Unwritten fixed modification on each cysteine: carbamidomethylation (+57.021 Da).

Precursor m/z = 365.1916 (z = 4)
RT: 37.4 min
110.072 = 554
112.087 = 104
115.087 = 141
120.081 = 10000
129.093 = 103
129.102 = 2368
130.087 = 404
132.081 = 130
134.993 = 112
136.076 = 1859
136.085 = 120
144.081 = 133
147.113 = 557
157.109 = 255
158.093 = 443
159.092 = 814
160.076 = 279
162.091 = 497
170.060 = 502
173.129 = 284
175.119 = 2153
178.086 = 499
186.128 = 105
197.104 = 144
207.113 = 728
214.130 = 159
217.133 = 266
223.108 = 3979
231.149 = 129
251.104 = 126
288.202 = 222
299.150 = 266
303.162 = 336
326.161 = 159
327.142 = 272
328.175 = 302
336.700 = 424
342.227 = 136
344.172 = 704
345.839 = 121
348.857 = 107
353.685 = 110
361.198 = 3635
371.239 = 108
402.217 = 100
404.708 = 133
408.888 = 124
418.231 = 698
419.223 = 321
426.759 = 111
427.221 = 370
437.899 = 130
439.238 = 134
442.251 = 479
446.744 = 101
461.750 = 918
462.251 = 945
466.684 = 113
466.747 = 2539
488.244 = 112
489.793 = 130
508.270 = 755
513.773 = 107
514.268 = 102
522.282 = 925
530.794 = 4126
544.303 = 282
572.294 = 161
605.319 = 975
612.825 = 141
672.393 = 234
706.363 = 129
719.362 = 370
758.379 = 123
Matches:
#1 FSYKGRNPFWR - 99%
Modified residues: none | Formula: C70H96N20O15 | Theoretical neutral mass: 1456.7364 Da | Precursor mass error: +0.6 ppm | Cleavages seen: 7 of 10 | Protein match: Uncharacterized protein C11orf42 (C11orf42, Q8N5U0) | Residues: 274-284 | Organism: Homo sapiens | Precursor neutral mass: 1456.737 Da | Order taken from the database: F1-Y3, G5-R6
Fragment assignments: immonium R-NH3 = 112.09; immonium F = 120.08; immonium Y = 136.08; y(1)-H2O = 157.11; y(1)-NH3 = 158.09; immonium W = 159.09; y(1) = 175.12; a(2) = 207.11; internal GR = 214.13; internal SY-CO = 223.11; internal SY = 251.10; y(4)²⁺ = 303.16; internal GRN = 328.18; internal KGR = 342.23; y(2)-NH3 = 344.17; y(2) = 361.20; b(7)²⁺ = 427.22; y(7)²⁺ = 466.75; y(3) = 508.27; y(8)-NH3²⁺ = 522.28; y(8)²⁺ = 530.79; y(4) = 605.32; y(5) = 719.36

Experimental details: The sample analysed here came from Homo sapiens. The digest was prepared with trypsin. Peptide fragmentation: HCD.